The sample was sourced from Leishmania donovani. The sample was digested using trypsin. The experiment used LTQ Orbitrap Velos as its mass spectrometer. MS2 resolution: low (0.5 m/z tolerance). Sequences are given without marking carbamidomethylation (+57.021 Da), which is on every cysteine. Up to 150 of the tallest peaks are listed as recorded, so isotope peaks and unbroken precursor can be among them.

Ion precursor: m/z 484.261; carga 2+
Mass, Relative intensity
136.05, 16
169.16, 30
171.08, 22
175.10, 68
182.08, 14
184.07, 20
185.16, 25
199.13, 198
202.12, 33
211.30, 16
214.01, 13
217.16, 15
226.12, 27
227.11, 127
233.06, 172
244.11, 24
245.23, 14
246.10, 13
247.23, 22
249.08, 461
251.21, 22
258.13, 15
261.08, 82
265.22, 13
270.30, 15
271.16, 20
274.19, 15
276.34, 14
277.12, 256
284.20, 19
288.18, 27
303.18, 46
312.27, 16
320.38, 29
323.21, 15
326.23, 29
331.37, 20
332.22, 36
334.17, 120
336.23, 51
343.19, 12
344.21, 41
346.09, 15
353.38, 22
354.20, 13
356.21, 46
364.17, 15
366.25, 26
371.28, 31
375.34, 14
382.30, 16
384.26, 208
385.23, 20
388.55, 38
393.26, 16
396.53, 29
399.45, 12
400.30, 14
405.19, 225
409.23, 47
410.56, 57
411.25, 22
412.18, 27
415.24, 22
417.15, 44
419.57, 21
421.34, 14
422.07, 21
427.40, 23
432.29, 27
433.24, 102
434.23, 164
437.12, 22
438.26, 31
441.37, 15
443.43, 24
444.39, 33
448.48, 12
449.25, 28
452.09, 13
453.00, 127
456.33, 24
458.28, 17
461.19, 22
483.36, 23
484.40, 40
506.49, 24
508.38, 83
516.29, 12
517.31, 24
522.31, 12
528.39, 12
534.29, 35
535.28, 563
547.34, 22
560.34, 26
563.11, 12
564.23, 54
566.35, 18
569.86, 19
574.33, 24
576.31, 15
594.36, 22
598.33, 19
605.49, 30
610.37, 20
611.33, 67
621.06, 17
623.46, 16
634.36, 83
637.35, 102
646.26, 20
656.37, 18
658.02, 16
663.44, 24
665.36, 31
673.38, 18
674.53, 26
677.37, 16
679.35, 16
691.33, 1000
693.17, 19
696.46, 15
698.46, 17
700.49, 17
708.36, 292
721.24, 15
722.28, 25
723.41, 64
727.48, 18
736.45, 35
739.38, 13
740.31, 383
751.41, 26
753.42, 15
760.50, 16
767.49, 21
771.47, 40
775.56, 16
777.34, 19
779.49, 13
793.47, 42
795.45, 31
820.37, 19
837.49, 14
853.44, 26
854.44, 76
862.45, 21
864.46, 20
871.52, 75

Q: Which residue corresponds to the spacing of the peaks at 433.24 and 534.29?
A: The distance between the peaks is 101.05, which fits the residue mass of threonine (T), 101.05.

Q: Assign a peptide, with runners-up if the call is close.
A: LYGVTMQR (99%)

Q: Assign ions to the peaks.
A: 175.10 -> y1, 303.18 -> y2, 434.23 -> y3, 535.28 -> y4, 634.36 -> y5, 691.33 -> y6, 854.44 -> y7, 277.12 -> b2, 334.17 -> b3, 433.24 -> b4, 534.29 -> b5, 665.36 -> b6, 793.47 -> b7, 417.15 -> y3-NH3, 415.24 -> b4-H2O, 249.08 -> a2, 637.35 -> a6

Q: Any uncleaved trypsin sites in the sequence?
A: It has none.

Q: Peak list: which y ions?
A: y1, y2, y3, y4, y5, y6 and y7.

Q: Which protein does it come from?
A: oligopeptidase A (CGC21_18525, A0A504Y8T0), residues 373 to 380; the same sequence is also encoded elsewhere (other genes: 7).